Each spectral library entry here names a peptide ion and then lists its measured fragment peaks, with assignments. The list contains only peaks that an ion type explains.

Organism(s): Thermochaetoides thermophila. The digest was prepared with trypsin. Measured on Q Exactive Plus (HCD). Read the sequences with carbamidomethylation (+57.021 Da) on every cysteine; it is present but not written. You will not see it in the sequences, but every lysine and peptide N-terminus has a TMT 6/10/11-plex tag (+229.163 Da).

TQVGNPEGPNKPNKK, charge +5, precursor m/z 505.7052
<peaks>
172.071 / 4 internal GN
199.107 / 10 internal PE-CO
227.102 / 10 internal PE
230.170 / 19 intact tag
331.217 / 9 b1
376.275 / 4 y1
431.281 / 6 a2
434.633 / 5 y5 3+
441.267 / 4 b2-H2O
459.276 / 74 b2
472.817 / 33 y4 2+
524.005 / 97 y8 3+
530.349 / 8 a3
558.344 / 22 b3
567.020 / 36 y9 3+
599.371 / 100 y10 3+
615.365 / 37 b4
626.381 / 4 internal GPNK
637.386 / 5 y11 3+
656.393 / 4 y12 3+
701.414 / 8 a5
729.408 / 39 b5
785.505 / 7 y8 2+
944.629 / 6 y4
</peaks>
Probability: 0.99

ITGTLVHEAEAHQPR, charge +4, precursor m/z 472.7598
<peaks>
110.071 / 100 H immonium
175.119 / 17 y1
209.103 / 5 internal AH
230.170 / 10 intact tag
237.134 / 9 internal VH
239.113 / 10 internal HE-CO
249.097 / 7 internal HE-H2O
255.145 / 5 y2-NH3
267.108 / 22 internal HE
269.147 / 16 y4 2+
272.171 / 41 y2
304.666 / 11 y5 2+
315.258 / 4 a1
320.135 / 6 internal HEA-H2O
338.145 / 6 internal HEA
343.253 / 13 b1
358.840 / 22 y9 3+
366.176 / 7 internal VHE
382.219 / 6 y3-H2O
383.202 / 8 y3-NH3
400.229 / 41 y3
404.706 / 7 y7 2+
444.300 / 8 b2
460.222 / 9 y8-H2O 2+
467.187 / 7 internal HEAE
468.506 / 5 p-NH3 4+
469.227 / 11 y8 2+
476.294 / 16 b7 2+
501.322 / 23 b3
529.245 / 5 y9-NH3 2+
537.287 / 22 y4
537.756 / 52 y9 2+
540.815 / 24 b8 2+
574.375 / 16 a4
576.334 / 18 b9 2+
584.359 / 20 b4-H2O
587.291 / 9 y10 2+
602.370 / 86 b4
608.325 / 21 y5
640.855 / 26 b10 2+
676.373 / 14 b11 2+
687.459 / 13 a5
697.444 / 11 b5-H2O
715.454 / 65 b5
737.368 / 13 y6
808.405 / 46 y7
814.523 / 39 b6
937.448 / 35 y8
</peaks>
Probability: 0.99

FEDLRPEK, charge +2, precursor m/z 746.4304
<peaks>
230.169 / 66 intact tag
376.275 / 26 y1
377.236 / 9 b1
436.280 / 77 y5 2+
493.792 / 12 y6 2+
506.280 / 14 b2
558.801 / 7 b7 2+
602.371 / 42 y3
621.306 / 85 b3
734.387 / 5 b4
737.416 / 19 p-H2O 2+
737.918 / 100 p-NH3 2+
854.525 / 10 y5-NH3
871.553 / 90 y5
873.466 / 7 b5-NH3
890.490 / 23 b5
969.555 / 7 y6-NH3
986.578 / 6 y6
1088.590 / 6 a7
1115.627 / 6 y7
1116.584 / 19 b7
</peaks>
Probability: 0.99

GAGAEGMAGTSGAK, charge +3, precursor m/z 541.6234
<peaks>
104.053 / 7 M immonium
145.060 / 2 internal SG
159.076 / 3 internal GT
200.102 / 3 internal AGA
212.102 / 3 internal AGT-H2O
230.112 / 2 internal AGT
230.170 / 14 intact tag
337.705 / 3 y5-H2O 2+
358.227 / 2 b2
366.215 / 8 y6-H2O 2+
376.274 / 27 y1
401.734 / 3 y7-H2O 2+
415.249 / 4 b3
447.312 / 19 y2
458.291 / 3 a4
486.286 / 12 b4
504.333 / 54 y3
573.356 / 2 y4-H2O
587.334 / 3 a5
591.365 / 43 y4
615.328 / 15 b5
654.337 / 4 b6-H2O
672.350 / 100 b6
692.413 / 8 y5
731.423 / 11 y6-H2O
749.434 / 19 y6
775.395 / 13 a7
785.380 / 3 b7-H2O
802.460 / 6 y7-H2O
803.390 / 42 b7
820.473 / 6 y7
846.432 / 2 a8
874.427 / 19 b8
931.449 / 13 b9
</peaks>
Probability: 0.99